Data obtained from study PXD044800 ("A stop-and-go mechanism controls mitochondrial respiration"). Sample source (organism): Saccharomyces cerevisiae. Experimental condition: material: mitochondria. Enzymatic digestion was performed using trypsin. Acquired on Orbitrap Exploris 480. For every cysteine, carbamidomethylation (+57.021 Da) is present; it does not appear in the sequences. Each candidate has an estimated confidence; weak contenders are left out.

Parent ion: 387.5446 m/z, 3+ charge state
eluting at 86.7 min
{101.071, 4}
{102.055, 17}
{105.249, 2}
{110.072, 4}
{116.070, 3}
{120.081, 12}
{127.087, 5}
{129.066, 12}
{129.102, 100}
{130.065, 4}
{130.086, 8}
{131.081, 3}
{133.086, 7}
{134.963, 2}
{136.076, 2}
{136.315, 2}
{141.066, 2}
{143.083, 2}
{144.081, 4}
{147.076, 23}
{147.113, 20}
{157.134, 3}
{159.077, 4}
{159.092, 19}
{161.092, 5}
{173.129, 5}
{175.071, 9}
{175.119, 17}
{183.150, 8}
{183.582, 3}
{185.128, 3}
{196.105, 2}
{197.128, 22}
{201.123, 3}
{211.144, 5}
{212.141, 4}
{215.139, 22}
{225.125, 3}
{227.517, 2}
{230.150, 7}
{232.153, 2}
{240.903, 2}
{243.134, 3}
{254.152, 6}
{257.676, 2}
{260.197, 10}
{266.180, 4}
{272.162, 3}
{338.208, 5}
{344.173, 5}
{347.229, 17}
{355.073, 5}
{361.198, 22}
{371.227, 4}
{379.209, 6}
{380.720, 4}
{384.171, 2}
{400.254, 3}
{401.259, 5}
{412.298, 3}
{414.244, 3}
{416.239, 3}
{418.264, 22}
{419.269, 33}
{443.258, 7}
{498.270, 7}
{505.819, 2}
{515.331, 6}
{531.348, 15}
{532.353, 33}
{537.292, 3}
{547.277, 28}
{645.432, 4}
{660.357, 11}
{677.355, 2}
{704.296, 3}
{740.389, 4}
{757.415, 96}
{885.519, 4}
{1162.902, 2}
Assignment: SSTKPLWWR - secure, 99%
Modified residues: none
Theoretical neutral mass: 1159.6138 Da
Error: -1.6 ppm
Explained intensity: 32%
From protein: Cytochrome c oxidase subunit 7, mitochondrial (COX7, P10174)
Protein positions: 14-22
Species: Saccharomyces cerevisiae
Precursor neutral mass: 1159.612 Da
Matched peaks: 757.415: y5 | 547.277: y3 | 147.076: a2 | 361.198: y2 | 159.092: immonium W | 175.119: y1 | 660.357: y4 | 175.071: b2 | 443.258: y6++ | 379.209: y5++ | 344.173: y2-NH3 | 740.389: y5-NH3 | 537.292: y8++